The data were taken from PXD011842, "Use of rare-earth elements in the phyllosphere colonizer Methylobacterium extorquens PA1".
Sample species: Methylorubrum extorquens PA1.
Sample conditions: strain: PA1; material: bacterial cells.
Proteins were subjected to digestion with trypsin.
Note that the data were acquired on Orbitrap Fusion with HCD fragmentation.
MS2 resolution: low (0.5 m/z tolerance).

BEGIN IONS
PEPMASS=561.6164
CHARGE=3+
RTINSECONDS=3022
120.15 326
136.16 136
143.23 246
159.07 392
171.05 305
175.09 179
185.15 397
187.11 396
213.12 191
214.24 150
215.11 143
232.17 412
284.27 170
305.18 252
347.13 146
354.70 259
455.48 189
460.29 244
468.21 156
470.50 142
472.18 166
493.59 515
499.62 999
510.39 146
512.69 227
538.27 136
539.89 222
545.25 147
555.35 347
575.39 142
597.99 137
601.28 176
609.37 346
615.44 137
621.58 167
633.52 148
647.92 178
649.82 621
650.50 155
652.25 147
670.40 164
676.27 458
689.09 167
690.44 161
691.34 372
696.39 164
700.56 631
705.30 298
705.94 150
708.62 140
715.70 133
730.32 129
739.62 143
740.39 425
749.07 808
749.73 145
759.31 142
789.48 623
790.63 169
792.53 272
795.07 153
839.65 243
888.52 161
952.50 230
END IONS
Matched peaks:
m/z 175.09: y1 +R
m/z 232.17: y2 +G
m/z 347.13: y3 +D
m/z 460.29: y4 +L
m/z 575.39: y5 +D
m/z 676.27: y6 +T
m/z 789.48: y7 +L
m/z 888.52: y8 +V
m/z 649.82: y12^2+
m/z 700.56: y13^2+ +T
m/z 749.07: y14^2+ +P
m/z 499.62: y14^3+
m/z 792.53: y15^2+ +S
m/z 187.11: b2 +VS
m/z 284.27: b3 +P
m/z 472.18: b5 +TS
m/z 159.07: a2
m/z 790.63: y7 iso1
Peptide matches:
* VSPTSADHVLTDLDGR (secure, 99%)
Precursor error: +0.1 ppm; Intensity explained: 42%; Bond coverage: 13 of 15; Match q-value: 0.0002; Neutral mass: 1681.827 Da; Stretches of unproven order: A6-H8